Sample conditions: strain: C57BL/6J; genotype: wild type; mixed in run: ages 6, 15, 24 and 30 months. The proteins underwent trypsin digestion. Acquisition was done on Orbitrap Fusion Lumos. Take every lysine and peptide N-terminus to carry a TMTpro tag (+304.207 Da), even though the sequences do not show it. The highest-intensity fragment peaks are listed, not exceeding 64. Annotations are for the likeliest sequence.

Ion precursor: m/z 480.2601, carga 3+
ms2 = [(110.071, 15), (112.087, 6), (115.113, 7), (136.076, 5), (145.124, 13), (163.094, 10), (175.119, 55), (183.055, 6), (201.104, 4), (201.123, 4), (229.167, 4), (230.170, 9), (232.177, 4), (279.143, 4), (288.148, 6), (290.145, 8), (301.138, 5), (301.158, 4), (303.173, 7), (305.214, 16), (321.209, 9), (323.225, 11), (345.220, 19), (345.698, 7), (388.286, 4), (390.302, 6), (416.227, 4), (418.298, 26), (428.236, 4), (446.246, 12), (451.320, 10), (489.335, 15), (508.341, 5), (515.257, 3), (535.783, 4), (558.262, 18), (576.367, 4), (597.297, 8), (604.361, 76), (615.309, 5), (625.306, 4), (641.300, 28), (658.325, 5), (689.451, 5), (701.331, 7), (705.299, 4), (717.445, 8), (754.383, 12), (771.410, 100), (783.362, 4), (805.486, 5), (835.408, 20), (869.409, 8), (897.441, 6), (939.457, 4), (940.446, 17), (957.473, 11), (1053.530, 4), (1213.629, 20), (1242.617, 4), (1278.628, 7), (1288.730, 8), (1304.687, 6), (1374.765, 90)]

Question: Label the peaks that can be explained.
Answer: {"y1+": 175.119, "y2+": 290.145, "y3+": 446.246, "y4++": 288.148, "y6+": 835.408, "b1+": 418.298, "b2+": 489.335, "b3+": 604.361, "b4+": 717.445, "y3-H2O+": 428.236, "y4-NH3+": 558.262, "y4-H2O++": 279.143, "y5-CH4SO+": 658.325, "y5-NH3+": 705.299, "y6-CH4SO+": 771.410, "y8-CH4SO+": 957.473, "a1+": 390.302, "a3+": 576.367, "a4+": 689.451, "imm(R-NH3)": 112.087, "intact tag": 305.214}

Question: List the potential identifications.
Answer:
  LADLM[Oxidation]ERDR	confident

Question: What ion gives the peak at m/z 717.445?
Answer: Ion: b4+. m/z: 717.445. Corresponds to the first 4 residues (LADL), charge 1+.

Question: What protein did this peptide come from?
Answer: Aldehyde dehydrogenase 1A1 (Aldh1a1, P24549), residues 92 to 100 (shared; other genes: 1).